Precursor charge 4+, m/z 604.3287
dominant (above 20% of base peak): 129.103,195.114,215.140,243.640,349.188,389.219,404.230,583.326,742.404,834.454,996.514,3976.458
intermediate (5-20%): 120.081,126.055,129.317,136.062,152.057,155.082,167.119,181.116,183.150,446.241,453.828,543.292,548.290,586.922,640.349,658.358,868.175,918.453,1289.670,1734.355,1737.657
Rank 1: PPPPPPPPGPPPPPVPSGPPGN[Deamidated]NKK
Conf.: tentative, 45%
Lower-ranked matches: PPPPPPPPGPPPPPVPSGPPGNN[Deamidated]KK - doubtful, 35%
Peak assignments under the best match: 129.103 -> y1-H2O | 155.082 -> int PG | 167.119 -> a2 | 195.114 -> b2 | 349.188 -> int PPPG | 389.219 -> b4 | 446.241 -> int PPPPG | 543.292 -> int PPPPPG | 548.290 -> y11 2+ | 583.326 -> b6 | 658.358 -> y6 | 742.404 -> y15 2+ | 834.454 -> b9 | 996.514 -> y10

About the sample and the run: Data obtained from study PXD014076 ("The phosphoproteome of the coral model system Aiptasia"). Material from Exaiptasia diaphana was analysed. Conditions of this sample: material: whole anemones; extract: TiO2 phosphopeptide enrichment after high pH fractionation. Digestion was done with trypsin. Fragment m/z values are singly charged equivalents where a charge could be assigned, and as recorded otherwise.